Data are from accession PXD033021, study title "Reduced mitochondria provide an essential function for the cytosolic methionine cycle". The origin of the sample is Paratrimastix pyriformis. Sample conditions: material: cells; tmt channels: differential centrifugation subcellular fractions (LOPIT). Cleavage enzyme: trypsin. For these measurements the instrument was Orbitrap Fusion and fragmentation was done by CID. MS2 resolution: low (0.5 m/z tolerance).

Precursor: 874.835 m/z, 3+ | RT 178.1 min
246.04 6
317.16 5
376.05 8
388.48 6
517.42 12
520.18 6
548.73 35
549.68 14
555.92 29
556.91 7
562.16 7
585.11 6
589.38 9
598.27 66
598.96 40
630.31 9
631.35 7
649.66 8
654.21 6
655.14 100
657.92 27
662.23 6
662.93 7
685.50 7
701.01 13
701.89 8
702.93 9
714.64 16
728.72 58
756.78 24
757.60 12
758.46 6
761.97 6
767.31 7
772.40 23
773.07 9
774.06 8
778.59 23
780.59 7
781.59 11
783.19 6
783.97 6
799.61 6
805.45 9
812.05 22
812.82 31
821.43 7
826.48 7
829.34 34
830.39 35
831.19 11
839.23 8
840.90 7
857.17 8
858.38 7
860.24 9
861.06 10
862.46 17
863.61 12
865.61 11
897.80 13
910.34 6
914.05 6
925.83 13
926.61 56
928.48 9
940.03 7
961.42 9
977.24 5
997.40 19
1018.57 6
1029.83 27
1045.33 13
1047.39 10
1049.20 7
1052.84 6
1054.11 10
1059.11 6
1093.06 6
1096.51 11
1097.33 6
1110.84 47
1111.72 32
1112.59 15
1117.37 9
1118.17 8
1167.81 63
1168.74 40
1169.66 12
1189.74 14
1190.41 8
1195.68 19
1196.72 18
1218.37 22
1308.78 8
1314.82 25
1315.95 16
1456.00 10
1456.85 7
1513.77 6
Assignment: (+229.16)-SLVGDGAPLGVLFGPQLAAIEAAAR
Probability correct: 0.99
Modifications: a TMT 6/10/11-plex tag on the N-terminus
Elemental formula: C116[13C]4H197N30[15N]O34
Share of listed intensity explained: 46%
Bonds covered: 13 of 24
From protein: Uncharacterized protein (PAPYR_898, A0ABQ8UUR7)
Residues whose order the peaks leave open: S1-A7, L9-G10, Q16-L17, A24-R25
Explained peaks: 246.04 is y2; 388.48 is y4; 517.42 is y5; 555.92 is y11++; 630.31 is y6; 655.14 is b12++; 657.92 is y13++; 714.64 is y14++; 728.72 is b13++; 772.40 is y8; 805.45 is b15++; 829.34 is b7; 897.80 is y18++; 926.61 is b8; 997.40 is b19++; 1054.11 is b20++; 1096.51 is b10; 1110.84 is y11; 1111.72 is y11 iso1; 1167.81 is y12; 1168.74 is y12 iso1; 1195.68 is b11; 1196.72 is b11 iso1; 1308.78 is b12; 1314.82 is y13; 1315.95 is y13 iso1; 1456.00 is b13; 1456.85 is b13 iso1